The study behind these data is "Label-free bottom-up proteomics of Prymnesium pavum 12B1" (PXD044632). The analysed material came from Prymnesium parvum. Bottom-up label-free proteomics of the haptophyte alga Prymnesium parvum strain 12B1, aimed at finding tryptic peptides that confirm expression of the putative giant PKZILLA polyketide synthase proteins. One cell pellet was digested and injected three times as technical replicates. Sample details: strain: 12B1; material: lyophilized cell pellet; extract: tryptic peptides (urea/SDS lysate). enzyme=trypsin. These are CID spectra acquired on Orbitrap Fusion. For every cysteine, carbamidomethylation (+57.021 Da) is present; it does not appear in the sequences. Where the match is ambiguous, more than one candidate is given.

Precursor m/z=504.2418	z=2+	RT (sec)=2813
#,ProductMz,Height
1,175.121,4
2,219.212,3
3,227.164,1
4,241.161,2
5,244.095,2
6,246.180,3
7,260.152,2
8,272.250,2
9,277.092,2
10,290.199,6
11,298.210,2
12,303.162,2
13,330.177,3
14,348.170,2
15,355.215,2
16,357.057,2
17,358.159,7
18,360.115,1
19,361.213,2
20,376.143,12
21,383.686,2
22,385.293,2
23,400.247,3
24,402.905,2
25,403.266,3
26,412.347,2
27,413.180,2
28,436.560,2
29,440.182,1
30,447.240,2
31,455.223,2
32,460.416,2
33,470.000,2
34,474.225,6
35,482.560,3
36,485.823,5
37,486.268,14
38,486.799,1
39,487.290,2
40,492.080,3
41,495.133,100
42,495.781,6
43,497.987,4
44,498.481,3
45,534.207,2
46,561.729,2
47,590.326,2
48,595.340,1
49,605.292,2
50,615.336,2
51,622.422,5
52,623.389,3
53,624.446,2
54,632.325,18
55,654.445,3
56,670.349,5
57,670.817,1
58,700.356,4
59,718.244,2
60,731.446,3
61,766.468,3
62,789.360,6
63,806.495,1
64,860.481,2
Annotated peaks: none
Ranking: unidentified
Neutral mass: 1006.469 Da